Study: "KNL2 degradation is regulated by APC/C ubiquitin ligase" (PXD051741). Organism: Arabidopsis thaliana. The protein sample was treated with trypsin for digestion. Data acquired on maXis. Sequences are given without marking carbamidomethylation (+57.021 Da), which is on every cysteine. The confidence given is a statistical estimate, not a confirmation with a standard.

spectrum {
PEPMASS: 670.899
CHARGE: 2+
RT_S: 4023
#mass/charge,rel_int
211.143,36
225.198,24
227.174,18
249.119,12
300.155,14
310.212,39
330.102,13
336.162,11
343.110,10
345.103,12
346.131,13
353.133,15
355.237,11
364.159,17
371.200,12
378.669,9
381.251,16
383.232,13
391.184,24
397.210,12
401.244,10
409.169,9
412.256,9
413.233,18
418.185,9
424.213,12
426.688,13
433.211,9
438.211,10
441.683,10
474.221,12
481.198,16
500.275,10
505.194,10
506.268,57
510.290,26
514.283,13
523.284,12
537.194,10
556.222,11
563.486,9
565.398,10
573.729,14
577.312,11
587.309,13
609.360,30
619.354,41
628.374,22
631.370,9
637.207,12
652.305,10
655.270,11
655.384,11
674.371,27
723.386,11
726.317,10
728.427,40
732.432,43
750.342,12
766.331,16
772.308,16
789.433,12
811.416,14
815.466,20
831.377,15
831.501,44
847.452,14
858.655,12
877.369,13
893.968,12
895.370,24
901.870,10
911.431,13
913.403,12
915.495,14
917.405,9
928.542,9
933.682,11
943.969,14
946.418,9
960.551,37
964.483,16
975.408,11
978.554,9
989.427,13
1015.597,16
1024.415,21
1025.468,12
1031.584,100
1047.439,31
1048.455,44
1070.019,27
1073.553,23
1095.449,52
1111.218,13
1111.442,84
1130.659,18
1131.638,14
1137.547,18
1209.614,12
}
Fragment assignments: 506.268 -> y(4), 619.354 -> y(5) +L, 732.432 -> y(6) +L, 831.501 -> y(7) +V, 960.551 -> y(8) +E, 1031.584 -> y(9) +A, 1130.659 -> y(10) +V, 211.143 -> b(2) +(+26)-LA, 310.212 -> b(3) +V, 381.251 -> b(4) +A, 510.290 -> b(5) +E, 609.360 -> b(6) +V, 300.155 -> int VAE
Rank 1: (+26)-LAVAEVLLPAYR (fairly confident)
Calculated monoisotopic mass: 1339.7864 Da | Share of listed intensity explained: 27% | Backbone bonds with an ion: 7 of 11 | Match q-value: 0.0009 | Order not fixed by the main ion series: L1-A2, P9-R12